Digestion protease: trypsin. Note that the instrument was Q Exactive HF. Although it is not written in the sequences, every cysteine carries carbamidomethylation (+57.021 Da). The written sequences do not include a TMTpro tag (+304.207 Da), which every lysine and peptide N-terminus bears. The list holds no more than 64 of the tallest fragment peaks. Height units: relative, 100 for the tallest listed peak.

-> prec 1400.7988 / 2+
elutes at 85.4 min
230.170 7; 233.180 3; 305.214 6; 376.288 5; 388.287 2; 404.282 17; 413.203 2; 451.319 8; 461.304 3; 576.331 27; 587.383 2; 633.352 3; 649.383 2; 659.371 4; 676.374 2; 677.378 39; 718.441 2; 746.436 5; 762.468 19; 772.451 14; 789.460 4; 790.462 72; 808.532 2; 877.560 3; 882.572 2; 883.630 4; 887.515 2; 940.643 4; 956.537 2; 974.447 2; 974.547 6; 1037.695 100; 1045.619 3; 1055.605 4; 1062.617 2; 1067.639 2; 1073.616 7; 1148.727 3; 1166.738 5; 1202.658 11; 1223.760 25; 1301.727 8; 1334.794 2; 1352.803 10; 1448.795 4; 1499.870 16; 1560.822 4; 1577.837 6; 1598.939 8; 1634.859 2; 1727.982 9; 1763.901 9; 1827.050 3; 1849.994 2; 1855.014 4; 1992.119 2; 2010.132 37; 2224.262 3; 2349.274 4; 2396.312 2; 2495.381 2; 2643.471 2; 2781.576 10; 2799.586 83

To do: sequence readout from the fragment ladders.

Precursor: m/z 1400.7988; charge: 2+; neutral mass: 2799.583 Da.

The y series goes from the C-terminus, and its starting value is water plus a proton (19.018):
y1 451.319: +432.301 = K(+304.21)
y2 883.630: +432.311 = K(+304.21)
y3 940.643: +57.013 = G
y4 1037.695: +97.052 = P
y5 1166.738: +129.043 = E
y6 1223.760: +57.022 = G
y7 1352.803: +129.043 = E
y8 1499.870: +147.067 = F
y9 1598.939: +99.069 = V
y10 1727.982: +129.043 = E
y11 1827.050: +99.068 = V
Intact peptide (MH+) less the final y ion: 973.54 = a stretch that the mass alone does not identify

b series (read from the N-terminus; start 1.007, a proton):
b1 404.282: +403.275 = V with the terminal +304.21
b2 461.304: +57.022 = G
b3 576.331: +115.027 = D
b4 677.378: +101.047 = T
b5 790.462: +113.084 = L/I
b6 887.515: +97.053 = P
b7 974.547: +87.032 = S
b8 1073.616: +99.069 = V
b9 1202.658: +129.042 = E
b10 1301.727: +99.069 = V
b11 1448.795: +147.068 = F
b12 1577.837: +129.042 = E
b13 1634.859: +57.022 = G
b14 1763.901: +129.042 = E

The match is the peptide VGDTIPSVEVFEGEPGKK. Its calculated mass is 2799.584 Da. These steps cannot tell L from I.

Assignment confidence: near certain, 99%
Annotated peaks:
y1	451.319
y2	883.630
y3	940.643
y4	1037.695
y5	1166.738
y6	1223.760
y7	1352.803
y8	1499.870
y9	1598.939
y10	1727.982
y11	1827.050
y14 2+	1062.617
b1	404.282
b2	461.304
b3	576.331
b4	677.378
b5	790.462
b6	887.515
b7	974.547
b8	1073.616
b9	1202.658
b10	1301.727
b11	1448.795
b12	1577.837
b13	1634.859
b14	1763.901
y5-H2O	1148.727
y7-H2O	1334.794
b4-H2O	659.371
b5-H2O	772.451
b7-H2O	956.537
b8-H2O	1055.605
a1	376.288
a4	649.383
a5	762.468
a8	1045.619
int PSVE	413.203
int PGK	587.383
tag ion	305.214